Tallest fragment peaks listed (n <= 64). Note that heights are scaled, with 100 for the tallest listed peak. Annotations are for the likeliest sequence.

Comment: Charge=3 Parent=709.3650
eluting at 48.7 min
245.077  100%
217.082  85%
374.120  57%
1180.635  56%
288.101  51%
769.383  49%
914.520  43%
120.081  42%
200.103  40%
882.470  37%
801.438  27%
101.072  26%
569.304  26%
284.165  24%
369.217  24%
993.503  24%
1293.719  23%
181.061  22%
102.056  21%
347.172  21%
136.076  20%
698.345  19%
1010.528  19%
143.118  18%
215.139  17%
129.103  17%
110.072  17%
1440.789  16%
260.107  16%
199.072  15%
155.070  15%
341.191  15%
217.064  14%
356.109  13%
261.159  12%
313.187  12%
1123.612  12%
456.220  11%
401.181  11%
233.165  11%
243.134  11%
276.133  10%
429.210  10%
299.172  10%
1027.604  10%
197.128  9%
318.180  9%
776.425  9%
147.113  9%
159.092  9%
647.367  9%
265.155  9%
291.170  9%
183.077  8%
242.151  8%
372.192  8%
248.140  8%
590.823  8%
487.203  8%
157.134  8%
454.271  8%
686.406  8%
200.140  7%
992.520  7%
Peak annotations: {"y1": 147.113, "y2": 341.191, "y3": 456.220, "y4": 569.304, "y5": 698.345, "y6": 769.383, "y7": 882.470, "y8": 1010.528, "y9": 1123.612, "y10": 1180.635, "y10²⁺": 590.823, "y11": 1293.719, "y11²⁺": 647.367, "y12": 1440.789, "b2": 245.077, "b3": 374.120, "b4": 487.203, "y1-H2O": 129.103, "y8-H2O": 992.520, "y8-NH3": 993.503, "b3-H2O": 356.109, "a2": 217.082, "internal AQ": 200.103, "internal EL-CO": 215.139, "internal FL-CO": 233.165, "internal LQ": 242.151, "internal EL": 243.134, "internal QF-CO": 248.140, "internal FL": 261.159, "internal QF": 276.133, "internal GLQ": 299.172, "internal LAQ": 313.187, "internal FLG": 318.180, "internal AQF": 347.172, "Imm-Q": 101.072, "Imm-E": 102.056, "Imm-H": 110.072, "Imm-F": 120.081}
Candidates:
1) DEELAQFLGLQIAELDH[+57.0215]K - 0.90
Modifications: carbamidomethylation on H17
Calculated monoisotopic mass: 2125.0691 Da
Explained intensity: 69%
Backbone bonds with an ion: 15 of 17
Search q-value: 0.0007
From protein: Phenazine biosynthesis protein PhzF (A1356_00395, A0A177P8X2)
Residues: 140-157

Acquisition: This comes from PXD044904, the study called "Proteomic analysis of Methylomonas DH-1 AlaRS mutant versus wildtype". organism=Methylomonas sp. Sample conditions: strain: DH-1; material: cells; medium: nitrate mineral salts medium with 20% methane. Proteins were cut into peptides with trypsin. The peptide ions were fragmented by HCD; the mass spectrometer was Q Exactive Plus.